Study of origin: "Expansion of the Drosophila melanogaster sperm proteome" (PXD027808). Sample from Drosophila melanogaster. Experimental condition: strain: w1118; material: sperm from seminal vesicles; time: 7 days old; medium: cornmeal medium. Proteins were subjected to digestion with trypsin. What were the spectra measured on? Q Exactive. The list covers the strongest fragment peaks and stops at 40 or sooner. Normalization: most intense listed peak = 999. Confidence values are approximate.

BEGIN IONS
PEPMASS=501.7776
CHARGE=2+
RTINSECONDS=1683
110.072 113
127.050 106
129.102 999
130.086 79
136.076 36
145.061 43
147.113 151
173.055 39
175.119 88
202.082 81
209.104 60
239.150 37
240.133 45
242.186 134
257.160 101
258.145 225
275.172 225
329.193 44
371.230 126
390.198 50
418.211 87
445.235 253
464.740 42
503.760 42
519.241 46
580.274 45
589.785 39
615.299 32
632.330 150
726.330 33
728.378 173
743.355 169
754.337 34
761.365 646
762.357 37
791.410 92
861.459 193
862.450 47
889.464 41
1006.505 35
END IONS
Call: LKELEDQK 0.99
Modified residues: none | Molecular formula: C43H75N11O16 | Theoretical neutral mass: 1001.5393 Da | Error: +1.3 ppm | Backbone bonds with an ion: 7 of 7 | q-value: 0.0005 | From protein: Accessory gland protein Acp36DE (Acp36DE, Q9V3R1) | Order not fixed by the main ion series: none
Identified fragments: 129.102 y1-H2O, 761.365 y6, 445.235 y7 2+, 275.172 y2, 258.145 y2-NH3, 728.378 b6, 743.355 y6-H2O, 147.113 y1, 632.330 y5, 242.186 b2, 371.230 b3, 257.160 y2-H2O, 130.086 y1-NH3, 390.198 y3, 519.241 y4, 889.464 y7, 615.299 y5-NH3